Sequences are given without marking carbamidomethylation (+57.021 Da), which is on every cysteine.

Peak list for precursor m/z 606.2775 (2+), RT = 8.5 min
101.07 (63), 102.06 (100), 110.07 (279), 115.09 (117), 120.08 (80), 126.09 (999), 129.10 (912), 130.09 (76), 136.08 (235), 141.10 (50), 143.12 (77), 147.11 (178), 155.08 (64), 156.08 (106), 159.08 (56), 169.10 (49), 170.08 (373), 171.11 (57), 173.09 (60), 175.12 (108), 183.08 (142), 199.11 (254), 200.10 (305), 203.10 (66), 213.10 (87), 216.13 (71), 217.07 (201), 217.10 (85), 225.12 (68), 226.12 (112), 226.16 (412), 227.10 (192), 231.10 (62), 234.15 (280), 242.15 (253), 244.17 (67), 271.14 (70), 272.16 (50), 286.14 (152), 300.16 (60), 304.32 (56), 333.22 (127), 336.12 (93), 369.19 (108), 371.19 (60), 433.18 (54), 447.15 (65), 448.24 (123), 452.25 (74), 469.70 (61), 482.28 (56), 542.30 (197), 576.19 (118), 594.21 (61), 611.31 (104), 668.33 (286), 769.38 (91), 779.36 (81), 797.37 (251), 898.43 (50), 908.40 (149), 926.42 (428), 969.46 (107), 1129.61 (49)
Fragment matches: 102.06 -> Imm-E, 129.10 -> y1-18, 130.09 -> y1-17, 136.08 -> Imm-Y, 147.11 -> y1, 216.13 -> y2-18, 234.15 -> y2, 286.14 -> b2, 333.22 -> y3, 336.12 -> int(GYD), 448.24 -> y4, 611.31 -> y5, 668.33 -> y6, 779.36 -> y7-18, 797.37 -> y7, 908.40 -> y8-18, 926.42 -> y8
Assignment: AK(mal)EEGYDVSK (confident)
Mods: malonylation on K2 | Chemical formula: C51H78N12O22 | Precursor mass error: +4.2 ppm | Matched intensity: 37% | Bond coverage: 8 of 9 | Measured neutral mass: 1210.540 Da | Order taken from the database: A1-K2

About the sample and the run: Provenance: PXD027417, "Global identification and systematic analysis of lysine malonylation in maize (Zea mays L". Species: Zea mays. Qualitative survey of lysine malonylation in maize young leaves. Leaf protein pooled from three plants was digested, fractionated and enriched with an anti-malonyllysine antibody, then analysed by LC-MS/MS to map malonylation sites; there is no comparison between conditions. Urea extraction of leaf protein, TCA precipitation, trypsin digestion, high-pH reversed-phase fractionation, anti-malonyllysine antibody enrichment; EASY-nLC 1000 nanoLC with Q Exactive Plus, data-dependent MS/MS. The sample: strain: Qingnong-11; material: young leaves; time: four-leaf stage; setting: greenhouse, 25 °C; extract: anti-malonyllysine antibody enrichment of tryptic peptides. Protease used: trypsin. Instrument: Q Exactive Plus; fragmentation: HCD.